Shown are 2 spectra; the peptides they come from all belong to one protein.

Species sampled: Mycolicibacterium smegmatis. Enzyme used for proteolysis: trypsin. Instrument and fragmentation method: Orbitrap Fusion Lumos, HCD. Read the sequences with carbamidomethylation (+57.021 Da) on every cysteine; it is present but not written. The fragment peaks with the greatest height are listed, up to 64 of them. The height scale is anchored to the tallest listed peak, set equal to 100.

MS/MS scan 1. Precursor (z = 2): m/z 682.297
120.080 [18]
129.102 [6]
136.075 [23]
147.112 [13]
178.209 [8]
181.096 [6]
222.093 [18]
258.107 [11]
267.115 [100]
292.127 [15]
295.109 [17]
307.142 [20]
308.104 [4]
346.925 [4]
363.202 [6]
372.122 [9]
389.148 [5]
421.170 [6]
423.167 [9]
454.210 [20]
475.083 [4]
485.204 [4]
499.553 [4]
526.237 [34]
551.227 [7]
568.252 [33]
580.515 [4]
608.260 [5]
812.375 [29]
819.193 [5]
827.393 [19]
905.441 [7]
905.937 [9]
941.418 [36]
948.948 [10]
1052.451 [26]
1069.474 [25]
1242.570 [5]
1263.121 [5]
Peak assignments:
y1: 147.112
y2: 307.142
y3: 454.210
y4: 568.252
y6: 812.375
y7: 941.418
y8: 1069.474
b2: 295.109
b3: 423.167
y1-18: 129.102
y4-17: 551.227
y8-17: 1052.451
y8-18(2+): 526.237
y9-17(2+): 608.260
a2: 267.115
int QE: 258.107
int YQ: 292.127
int FC: 308.104
int QEM: 389.148
int YQE: 421.170
immonium F: 120.080
immonium Y: 136.075
What it could be:
- MYQEMINFCK	confident

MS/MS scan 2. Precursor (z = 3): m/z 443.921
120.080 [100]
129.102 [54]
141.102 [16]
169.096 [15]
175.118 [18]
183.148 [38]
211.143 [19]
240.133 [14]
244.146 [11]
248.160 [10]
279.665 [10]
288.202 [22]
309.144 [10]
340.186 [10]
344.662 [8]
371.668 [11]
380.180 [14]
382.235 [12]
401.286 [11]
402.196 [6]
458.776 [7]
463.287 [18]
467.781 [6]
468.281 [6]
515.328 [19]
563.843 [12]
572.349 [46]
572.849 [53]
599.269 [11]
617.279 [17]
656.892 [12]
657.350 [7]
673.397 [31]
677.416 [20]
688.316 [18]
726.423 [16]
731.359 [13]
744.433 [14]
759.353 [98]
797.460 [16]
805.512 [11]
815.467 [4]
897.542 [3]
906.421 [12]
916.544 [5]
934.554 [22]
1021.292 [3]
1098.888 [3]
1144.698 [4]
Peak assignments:
y1: 175.118
y2: 288.202
y3: 401.286
y4: 515.328
y5: 572.349
y6: 673.397
y7: 744.433
y8: 815.467
b4: 402.196
b7: 657.350
y7-18: 726.423
y8-18: 797.460
b2-17: 169.096
What it could be:
- GKDTIAATGNILR	confident

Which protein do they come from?
Isocitrate dehydrogenase [NADP] (MSMEG_1654, A0QSZ3).

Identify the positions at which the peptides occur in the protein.
MYQEMINFCK (387-396), GKDTIAATGNILR (538-550).

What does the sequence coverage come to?
Coverage by residue: 23 of 743 (3%).